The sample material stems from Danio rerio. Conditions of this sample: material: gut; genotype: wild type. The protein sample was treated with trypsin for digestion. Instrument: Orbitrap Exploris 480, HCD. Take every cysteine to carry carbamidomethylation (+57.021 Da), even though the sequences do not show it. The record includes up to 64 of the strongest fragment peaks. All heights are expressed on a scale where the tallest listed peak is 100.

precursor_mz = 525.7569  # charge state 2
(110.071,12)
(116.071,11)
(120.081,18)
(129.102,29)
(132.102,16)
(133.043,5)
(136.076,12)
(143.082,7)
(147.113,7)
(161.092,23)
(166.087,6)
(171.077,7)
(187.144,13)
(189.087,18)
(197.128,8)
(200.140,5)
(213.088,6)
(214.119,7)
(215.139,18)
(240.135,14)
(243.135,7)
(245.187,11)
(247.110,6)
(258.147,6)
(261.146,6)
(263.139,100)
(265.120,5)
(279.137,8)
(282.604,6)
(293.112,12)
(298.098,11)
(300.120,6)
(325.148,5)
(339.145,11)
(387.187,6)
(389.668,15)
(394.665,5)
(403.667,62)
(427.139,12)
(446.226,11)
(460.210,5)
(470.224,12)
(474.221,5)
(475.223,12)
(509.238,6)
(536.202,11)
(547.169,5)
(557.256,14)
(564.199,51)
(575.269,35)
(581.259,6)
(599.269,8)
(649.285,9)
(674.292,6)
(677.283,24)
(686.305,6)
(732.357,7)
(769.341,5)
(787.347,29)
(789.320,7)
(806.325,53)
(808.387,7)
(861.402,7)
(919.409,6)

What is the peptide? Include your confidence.
CHEHIEIL, confident

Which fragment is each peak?
110.071 (H immonium), 132.102 (y1+), 133.043 (a1+), 245.187 (y2+), 282.604 (b4++), 298.098 (b2+), 339.145 (b5++), 394.665 (b6-H2O++), 403.667 (b6++), 427.139 (b3+), 460.210 (b7++), 509.238 (internal EHIE), 536.202 (a4+), 564.199 (b4+), 649.285 (a5+), 677.283 (b5+), 806.325 (b6+), 919.409 (b7+)